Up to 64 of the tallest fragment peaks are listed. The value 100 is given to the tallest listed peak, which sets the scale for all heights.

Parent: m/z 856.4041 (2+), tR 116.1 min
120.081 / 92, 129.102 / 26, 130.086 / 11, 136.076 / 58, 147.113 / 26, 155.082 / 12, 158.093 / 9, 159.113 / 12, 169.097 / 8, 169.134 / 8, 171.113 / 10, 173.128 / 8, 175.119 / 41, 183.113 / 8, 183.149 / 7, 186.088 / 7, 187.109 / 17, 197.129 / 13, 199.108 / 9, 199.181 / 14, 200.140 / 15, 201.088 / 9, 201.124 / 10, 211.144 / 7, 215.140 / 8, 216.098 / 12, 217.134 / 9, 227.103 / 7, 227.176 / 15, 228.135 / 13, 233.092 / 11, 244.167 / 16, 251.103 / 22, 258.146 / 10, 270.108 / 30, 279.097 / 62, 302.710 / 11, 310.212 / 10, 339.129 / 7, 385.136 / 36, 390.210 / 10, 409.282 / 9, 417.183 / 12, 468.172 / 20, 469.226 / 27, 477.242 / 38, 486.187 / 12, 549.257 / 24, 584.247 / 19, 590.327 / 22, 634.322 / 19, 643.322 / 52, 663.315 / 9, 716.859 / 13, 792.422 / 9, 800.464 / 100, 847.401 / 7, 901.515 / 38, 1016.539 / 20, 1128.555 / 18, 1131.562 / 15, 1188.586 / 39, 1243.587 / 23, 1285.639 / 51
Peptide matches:
- SVAELDRELDDYMR (99%)
Modified residues: none | Molecular formula: C71H114N20O27S | Calculated monoisotopic mass: 1710.7883 Da | Mass error: +3.1 ppm | Cleavages seen: 7 of 13 | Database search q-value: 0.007 | Species: Caenorhabditis elegans
Peak assignments: 175.119 = y1, 469.226 = y3, 584.247 = y4, 549.257 = y8++, 663.315 = y10++, 187.109 = b2, 258.146 = b3, 1128.555 = b10, 1243.587 = b11, 158.093 = y1-NH3, 169.097 = b2-H2O, 159.113 = a2, 847.401 = precursor-H2O++, 136.076 = immonium Y

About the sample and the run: Species in the dataset: Caenorhabditis elegans and Homo sapiens. Digestion of the proteins employed trypsin. Instrument used: Q Exactive HF. Fragmentation used: HCD.